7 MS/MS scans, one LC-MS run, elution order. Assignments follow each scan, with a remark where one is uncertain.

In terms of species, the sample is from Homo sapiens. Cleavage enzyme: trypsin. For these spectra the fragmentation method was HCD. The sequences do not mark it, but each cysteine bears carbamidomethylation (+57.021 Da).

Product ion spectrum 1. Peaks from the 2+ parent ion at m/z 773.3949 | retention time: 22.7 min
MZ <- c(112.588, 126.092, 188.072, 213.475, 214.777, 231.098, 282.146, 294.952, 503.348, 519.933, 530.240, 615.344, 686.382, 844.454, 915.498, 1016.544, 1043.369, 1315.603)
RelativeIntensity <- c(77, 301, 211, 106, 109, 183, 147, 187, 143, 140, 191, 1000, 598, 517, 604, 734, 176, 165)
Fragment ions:
m/z 615.344: y6
m/z 686.382: y7
m/z 844.454: y9
m/z 915.498: y10
m/z 1016.544: y11
m/z 530.240: b4
Possible sequences:
* (ac)-TEEKTAASAPANVSK	medium
* TEEK(ac)TAASAPANVSK	very low
Protein: RalBP1-associated Eps domain-containing protein 1 (REPS1, Q96D71)

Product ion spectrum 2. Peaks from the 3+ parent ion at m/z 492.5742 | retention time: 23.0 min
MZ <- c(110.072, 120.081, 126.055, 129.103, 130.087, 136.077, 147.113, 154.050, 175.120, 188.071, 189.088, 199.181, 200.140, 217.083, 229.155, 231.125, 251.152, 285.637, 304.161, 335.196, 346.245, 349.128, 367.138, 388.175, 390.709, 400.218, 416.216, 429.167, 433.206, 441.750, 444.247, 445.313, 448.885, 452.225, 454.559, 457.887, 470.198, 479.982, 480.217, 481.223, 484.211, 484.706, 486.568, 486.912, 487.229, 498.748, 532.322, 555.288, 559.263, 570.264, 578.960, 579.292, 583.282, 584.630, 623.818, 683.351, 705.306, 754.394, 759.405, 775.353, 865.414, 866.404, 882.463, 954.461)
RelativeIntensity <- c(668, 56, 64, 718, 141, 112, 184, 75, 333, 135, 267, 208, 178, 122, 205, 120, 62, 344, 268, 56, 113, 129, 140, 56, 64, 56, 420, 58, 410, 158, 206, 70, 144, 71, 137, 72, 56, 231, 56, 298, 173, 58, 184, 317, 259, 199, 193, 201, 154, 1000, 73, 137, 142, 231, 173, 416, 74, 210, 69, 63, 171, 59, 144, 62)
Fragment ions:
m/z 175.120: y1
m/z 304.161: y2
m/z 433.206: y3
m/z 570.264: y4
m/z 285.637: y4(2+)
m/z 683.351: y5
m/z 754.394: y6
m/z 498.748: y8(2+)
m/z 555.288: y9(2+)
m/z 623.818: y10(2+)
m/z 416.216: y10(3+)
m/z 367.138: b3
m/z 480.217: b4
m/z 865.414: y7-17
m/z 349.128: b3-18
m/z 705.306: b6-17
m/z 775.353: b7-18
m/z 388.175: b7-18(2+)
m/z 452.225: a4
m/z 486.568: precursor-18(3+)
m/z 251.152: internal HL
m/z 110.072: H immonium
Possible sequences:
* N(deam)NHLNQAIHEER	low
* NN(deam)HLNQAIHEER	low
Protein: RalA-binding protein 1 (RALBP1, Q15311)

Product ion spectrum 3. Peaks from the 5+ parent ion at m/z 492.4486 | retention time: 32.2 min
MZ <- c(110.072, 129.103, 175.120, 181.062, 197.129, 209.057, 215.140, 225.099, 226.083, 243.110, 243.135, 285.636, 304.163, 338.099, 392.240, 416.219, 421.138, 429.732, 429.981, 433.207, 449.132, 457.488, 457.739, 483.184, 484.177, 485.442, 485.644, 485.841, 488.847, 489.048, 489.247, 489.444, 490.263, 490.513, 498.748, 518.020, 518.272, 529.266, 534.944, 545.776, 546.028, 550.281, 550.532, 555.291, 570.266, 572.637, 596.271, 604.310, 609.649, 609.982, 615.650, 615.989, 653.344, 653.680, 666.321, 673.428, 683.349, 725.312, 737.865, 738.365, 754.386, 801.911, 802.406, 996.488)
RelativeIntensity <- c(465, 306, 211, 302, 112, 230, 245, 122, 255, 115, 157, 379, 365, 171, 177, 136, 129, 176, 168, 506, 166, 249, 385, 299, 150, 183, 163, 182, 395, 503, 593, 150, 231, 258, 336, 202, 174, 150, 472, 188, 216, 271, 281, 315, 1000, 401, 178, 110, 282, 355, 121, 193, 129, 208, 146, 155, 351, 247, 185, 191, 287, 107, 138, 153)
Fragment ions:
m/z 175.120: y1
m/z 304.163: y2
m/z 433.207: y3
m/z 570.266: y4
m/z 285.636: y4(2+)
m/z 683.349: y5
m/z 754.386: y6
m/z 996.488: y8
m/z 498.748: y8(2+)
m/z 555.291: y9(2+)
m/z 416.219: y10(3+)
m/z 737.865: y12(2+)
m/z 801.911: y13(2+)
m/z 534.944: y13(3+)
m/z 572.637: y14(3+)
m/z 615.650: y15(3+)
m/z 653.344: y16(3+)
m/z 243.110: b2
m/z 666.321: y5-17
m/z 225.099: b2-18
m/z 226.083: b2-17
m/z 483.184: b4-18
m/z 596.271: b5-18
m/z 725.312: b6-18
m/z 488.847: precursor-18(5+)
m/z 489.048: precursor-17(5+)
m/z 215.140: internal EL-28
m/z 243.135: internal EL
m/z 110.072: H immonium
m/z 489.247: precursor-17(5+) 13C
m/z 489.444: precursor-17(5+) 13C2
m/z 615.989: y15(3+) 13C
m/z 653.680: y16(3+) 13C
m/z 738.365: y12(2+) 13C
Possible sequences:
* QNEELEIKNNHLNQAIHEER	high
Modifications: none | Elemental formula: C102H164N34O37 | Theoretical neutral mass: 2457.1997 Da | Protein: RalA-binding protein 1 (RALBP1, Q15311) | Order not fixed by the main ion series: Q1-N2, N13-Q14

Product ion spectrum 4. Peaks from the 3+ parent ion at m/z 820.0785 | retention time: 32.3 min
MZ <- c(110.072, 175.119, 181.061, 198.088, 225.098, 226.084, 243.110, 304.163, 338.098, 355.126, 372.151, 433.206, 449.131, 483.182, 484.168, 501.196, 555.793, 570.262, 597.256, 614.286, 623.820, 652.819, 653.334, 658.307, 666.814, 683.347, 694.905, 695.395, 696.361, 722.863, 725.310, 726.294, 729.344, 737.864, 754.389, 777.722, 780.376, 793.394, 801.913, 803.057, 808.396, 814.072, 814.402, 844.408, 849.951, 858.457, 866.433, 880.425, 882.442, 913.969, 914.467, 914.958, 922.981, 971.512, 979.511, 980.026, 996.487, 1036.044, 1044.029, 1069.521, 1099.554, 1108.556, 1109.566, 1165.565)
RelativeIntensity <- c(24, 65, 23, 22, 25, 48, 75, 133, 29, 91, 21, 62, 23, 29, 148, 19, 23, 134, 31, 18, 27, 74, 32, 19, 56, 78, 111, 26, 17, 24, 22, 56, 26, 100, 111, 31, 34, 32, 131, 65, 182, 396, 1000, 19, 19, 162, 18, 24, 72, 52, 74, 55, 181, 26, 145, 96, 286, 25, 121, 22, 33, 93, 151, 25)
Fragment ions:
m/z 175.119: y1
m/z 304.163: y2
m/z 433.206: y3
m/z 570.262: y4
m/z 683.347: y5
m/z 754.389: y6
m/z 882.442: y7
m/z 996.487: y8
m/z 1109.566: y9
m/z 623.820: y10(2+)
m/z 737.864: y12(2+)
m/z 801.913: y13(2+)
m/z 858.457: y14(2+)
m/z 922.981: y15(2+)
m/z 979.511: y16(2+)
m/z 1044.029: y17(2+)
m/z 696.361: y17(3+)
m/z 1108.556: y18(2+)
m/z 1165.565: y19(2+)
m/z 243.110: b2
m/z 372.151: b3
m/z 501.196: b4
m/z 614.286: b5
m/z 729.344: y12-17(2+)
m/z 793.394: y13-17(2+)
m/z 849.951: y14-17(2+)
m/z 913.969: y15-18(2+)
m/z 914.467: y15-17(2+)
m/z 1099.554: y18-18(2+)
m/z 225.098: b2-18
m/z 226.084: b2-17
m/z 355.126: b3-17
m/z 483.182: b4-18
m/z 484.168: b4-17
m/z 597.256: b5-17
m/z 725.310: b6-18
m/z 726.294: b6-17
m/z 666.814: b11-17(2+)
m/z 722.863: b12-18(2+)
m/z 780.376: b13-17(2+)
m/z 844.408: b14-17(2+)
m/z 1069.521: b18-17(2+)
m/z 814.072: precursor-18(3+)
m/z 814.402: precursor-17(3+)
m/z 110.072: H immonium
Possible sequences:
* QNEELEIKNNHLNQAIHEER	high
Modifications: none | Elemental formula: C102H164N34O37 | Theoretical neutral mass: 2457.1997 Da | Protein: RalA-binding protein 1 (RALBP1, Q15311) | Order not fixed by the main ion series: none

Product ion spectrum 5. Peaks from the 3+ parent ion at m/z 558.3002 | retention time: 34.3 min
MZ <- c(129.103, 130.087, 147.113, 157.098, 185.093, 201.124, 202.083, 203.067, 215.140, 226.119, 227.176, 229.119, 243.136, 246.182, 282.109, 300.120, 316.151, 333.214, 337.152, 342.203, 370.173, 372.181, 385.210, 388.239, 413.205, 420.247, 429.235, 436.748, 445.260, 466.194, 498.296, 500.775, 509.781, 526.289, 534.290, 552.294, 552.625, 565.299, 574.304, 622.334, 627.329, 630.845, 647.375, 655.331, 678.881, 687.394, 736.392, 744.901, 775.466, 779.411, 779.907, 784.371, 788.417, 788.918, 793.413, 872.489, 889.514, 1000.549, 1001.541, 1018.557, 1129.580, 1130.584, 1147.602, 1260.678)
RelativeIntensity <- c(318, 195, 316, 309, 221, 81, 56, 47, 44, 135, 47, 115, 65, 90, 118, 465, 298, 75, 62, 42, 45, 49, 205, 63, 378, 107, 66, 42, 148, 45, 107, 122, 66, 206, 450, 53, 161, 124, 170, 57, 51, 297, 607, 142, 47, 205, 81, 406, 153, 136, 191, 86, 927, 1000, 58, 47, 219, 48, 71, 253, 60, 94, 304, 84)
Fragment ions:
m/z 147.113: y1
m/z 246.182: y2
m/z 333.214: y3
m/z 420.247: y4
m/z 534.290: y5
m/z 647.375: y6
m/z 775.466: y7
m/z 388.239: y7(2+)
m/z 889.514: y8
m/z 445.260: y8(2+)
m/z 1018.557: y9
m/z 509.781: y9(2+)
m/z 1147.602: y10
m/z 574.304: y10(2+)
m/z 1260.678: y11
m/z 630.845: y11(2+)
m/z 687.394: y12(2+)
m/z 744.901: y13(2+)
m/z 788.417: y14(2+)
m/z 185.093: b2
m/z 300.120: b3
m/z 413.205: b4
m/z 526.289: b5
m/z 655.331: b6
m/z 784.371: b7
m/z 627.329: b11(2+)
m/z 129.103: y1-18
m/z 130.087: y1-17
m/z 872.489: y8-17
m/z 436.748: y8-17(2+)
m/z 1000.549: y9-18
m/z 500.775: y9-18(2+)
m/z 1129.580: y10-18
m/z 565.299: y10-18(2+)
m/z 622.334: y11-17(2+)
m/z 736.392: y13-17(2+)
m/z 779.411: y14-18(2+)
m/z 779.907: y14-17(2+)
m/z 282.109: b3-18
m/z 157.098: a2
m/z 385.210: a4
m/z 498.296: a5
m/z 552.294: precursor-18(3+)
m/z 552.625: precursor-17(3+)
m/z 201.124: internal DL-28
m/z 202.083: internal NS
m/z 203.067: internal SD
m/z 215.140: internal LE-28
m/z 227.176: internal LL
m/z 229.119: internal DL
m/z 243.136: internal LE
m/z 316.151: internal SDL
m/z 342.203: internal DLL
m/z 372.181: internal LEE
m/z 429.235: internal SDLL
m/z 788.918: y14(2+) 13C
Possible sequences:
* PSDLLEENKINSSVK	high
Modifications: none | Elemental formula: C71H121N19O27 | Theoretical neutral mass: 1671.8679 Da | Protein: RalBP1-associated Eps domain-containing protein 1 (REPS1, Q96D71) | Order not fixed by the main ion series: none

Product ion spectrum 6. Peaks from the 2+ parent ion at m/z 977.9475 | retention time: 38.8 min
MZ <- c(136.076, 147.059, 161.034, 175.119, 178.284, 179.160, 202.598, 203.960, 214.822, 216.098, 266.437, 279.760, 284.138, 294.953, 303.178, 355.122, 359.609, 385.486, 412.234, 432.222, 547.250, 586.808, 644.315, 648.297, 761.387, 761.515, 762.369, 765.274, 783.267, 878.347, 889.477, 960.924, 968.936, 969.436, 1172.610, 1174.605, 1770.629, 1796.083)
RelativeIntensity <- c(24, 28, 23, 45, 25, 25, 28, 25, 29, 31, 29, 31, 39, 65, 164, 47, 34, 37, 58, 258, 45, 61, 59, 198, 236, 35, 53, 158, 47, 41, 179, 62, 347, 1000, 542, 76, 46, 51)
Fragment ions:
m/z 175.119: y1
m/z 303.178: y2
m/z 432.222: y3
m/z 547.250: y4
m/z 648.297: y5
m/z 761.387: y6
m/z 889.477: y7
m/z 1172.610: y9
m/z 586.808: y9(2+)
m/z 644.315: y10(2+)
m/z 216.098: b2
m/z 765.274: b7-18
m/z 968.936: precursor-18(2+)
m/z 969.436: precursor-17(2+)
m/z 284.138: internal PW
m/z 412.234: internal PWK
m/z 136.076: Y immonium
Possible sequences:
* QSSSYDDPWKITDEQR	high
Modifications: none | Elemental formula: C83H123N23O32 | Theoretical neutral mass: 1953.8704 Da | Protein: RalBP1-associated Eps domain-containing protein 1 (REPS1, Q96D71) | Order not fixed by the main ion series: Q1-S2, S3-D6, P8-W9

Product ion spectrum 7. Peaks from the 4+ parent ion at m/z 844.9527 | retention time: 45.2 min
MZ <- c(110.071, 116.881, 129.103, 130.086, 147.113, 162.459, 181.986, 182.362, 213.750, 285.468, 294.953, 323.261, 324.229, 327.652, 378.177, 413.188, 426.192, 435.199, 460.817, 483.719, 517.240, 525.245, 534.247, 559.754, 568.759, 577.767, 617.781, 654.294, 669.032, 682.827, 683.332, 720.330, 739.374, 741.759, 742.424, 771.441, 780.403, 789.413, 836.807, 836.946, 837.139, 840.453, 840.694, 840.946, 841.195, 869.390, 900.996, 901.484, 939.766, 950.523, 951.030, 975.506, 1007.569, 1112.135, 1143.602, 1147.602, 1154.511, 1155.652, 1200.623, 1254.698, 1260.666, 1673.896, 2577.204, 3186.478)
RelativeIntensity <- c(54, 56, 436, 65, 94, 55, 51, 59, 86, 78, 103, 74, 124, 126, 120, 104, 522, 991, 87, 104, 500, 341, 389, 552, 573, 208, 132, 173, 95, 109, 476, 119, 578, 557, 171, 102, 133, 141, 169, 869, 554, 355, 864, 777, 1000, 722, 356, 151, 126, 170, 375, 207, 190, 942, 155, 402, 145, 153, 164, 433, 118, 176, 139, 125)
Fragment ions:
m/z 147.113: y1
m/z 1147.602: y10
m/z 1260.666: y11
m/z 836.946: y15(2+)
m/z 900.996: y16(2+)
m/z 950.523: y17(2+)
m/z 1112.135: y20(2+)
m/z 741.759: y20(3+)
m/z 1155.652: y21(2+)
m/z 1254.698: y23(2+)
m/z 836.807: y23(3+)
m/z 517.240: b5
m/z 654.294: b6
m/z 327.652: b6(2+)
m/z 378.177: b7(2+)
m/z 869.390: b8
m/z 435.199: b8(2+)
m/z 483.719: b9(2+)
m/z 534.247: b10(2+)
m/z 1154.511: b11
m/z 577.767: b11(2+)
m/z 682.827: b13(2+)
m/z 739.374: b14(2+)
m/z 901.484: b17(2+)
m/z 129.103: y1-18
m/z 130.086: y1-17
m/z 426.192: b8-18(2+)
m/z 525.245: b10-18(2+)
m/z 568.759: b11-18(2+)
m/z 617.781: b12-17(2+)
m/z 780.403: b15-17(2+)
m/z 840.453: precursor-18(4+)
m/z 840.694: precursor-17(4+)
m/z 324.229: internal PLL
m/z 110.071: H immonium
m/z 840.946: precursor-17(4+) 13C
m/z 841.195: precursor-17(4+) 13C2
m/z 951.030: y17(2+) 13C
Possible sequences:
* RTGSDHTNPTSPLLVKPSDLLEENKINSSVK	high
Modifications: none | Elemental formula: C144H242N42O51 | Theoretical neutral mass: 3375.7634 Da | Protein: RalBP1-associated Eps domain-containing protein 1 (REPS1, Q96D71) | Order not fixed by the main ion series: R1-D5, P12-L13, S18-L20, E22-V30